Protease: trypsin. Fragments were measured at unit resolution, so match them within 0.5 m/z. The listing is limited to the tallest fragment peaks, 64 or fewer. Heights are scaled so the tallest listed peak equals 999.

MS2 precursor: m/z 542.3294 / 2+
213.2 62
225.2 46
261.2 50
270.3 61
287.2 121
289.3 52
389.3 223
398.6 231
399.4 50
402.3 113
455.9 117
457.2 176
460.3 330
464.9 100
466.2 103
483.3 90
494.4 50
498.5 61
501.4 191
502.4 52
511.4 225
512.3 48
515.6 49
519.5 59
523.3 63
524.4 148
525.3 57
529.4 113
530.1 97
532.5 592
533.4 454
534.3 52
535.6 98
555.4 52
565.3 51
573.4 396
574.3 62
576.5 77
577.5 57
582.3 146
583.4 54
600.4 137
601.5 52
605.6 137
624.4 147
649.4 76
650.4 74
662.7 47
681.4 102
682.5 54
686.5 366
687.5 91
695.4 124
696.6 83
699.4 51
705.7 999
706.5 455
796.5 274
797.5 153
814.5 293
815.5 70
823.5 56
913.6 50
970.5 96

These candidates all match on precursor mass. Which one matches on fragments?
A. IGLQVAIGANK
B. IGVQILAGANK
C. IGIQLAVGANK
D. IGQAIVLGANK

Answer: B

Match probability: 0.99
Ion assignments:
| m/z | ion |
|---|---|
| 261.2 | y2 |
| 270.3 | b3 |
| 287.2 | y6²⁺ |
| 389.3 | y4 |
| 460.3 | y5 |
| 494.4 | b5-NH3 |
| 511.4 | b5 |
| 512.3 | b5 isotope |
| 555.4 | y6-H2O |
| 573.4 | y6 |
| 574.3 | y6 isotope |
| 624.4 | b6 |
| 686.5 | y7 |
| 687.5 | y7 isotope |
| 695.4 | b7 |
| 796.5 | y8-H2O |
| 814.5 | y8 |
| 815.5 | y8 isotope |
| 823.5 | b9 |
| 913.6 | y9 |
| 970.5 | y10 |